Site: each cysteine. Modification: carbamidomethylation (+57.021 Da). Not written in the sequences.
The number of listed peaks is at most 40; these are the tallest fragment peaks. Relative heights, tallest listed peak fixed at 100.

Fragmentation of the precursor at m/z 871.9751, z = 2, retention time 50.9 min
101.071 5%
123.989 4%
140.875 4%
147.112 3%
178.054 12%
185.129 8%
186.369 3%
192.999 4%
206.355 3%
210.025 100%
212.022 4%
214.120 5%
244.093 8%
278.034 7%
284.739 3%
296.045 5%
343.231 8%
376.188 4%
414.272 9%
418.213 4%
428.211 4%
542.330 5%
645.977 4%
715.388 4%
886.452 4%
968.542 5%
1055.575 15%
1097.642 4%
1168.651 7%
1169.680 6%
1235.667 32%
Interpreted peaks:
* 147.112 = y1 +K
* 343.231 = y3 +PV
* 414.272 = y4 +A
* 542.330 = y5 +Q
* 968.542 = y9
* 1055.575 = y10 +S
* 1168.651 = y11 +L
* 185.129 = b2 +AL
* 428.211 = b4 +QD
* 101.071 = imm(Q)
Proposed peptide: ALQDFLSAQQVQAPVK (confidence 99%)
PTMs: none | Calculated monoisotopic mass: 1741.9363 Da | Error: -0.4 ppm | Explained intensity: 23% | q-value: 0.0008 | Taxon: Homo sapiens | Precursor neutral mass: 1741.936 Da | Termini: one end was not made by the enzyme

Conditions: Enzyme: trypsin. MS2 spectra: HCD, acquired on Q Exactive.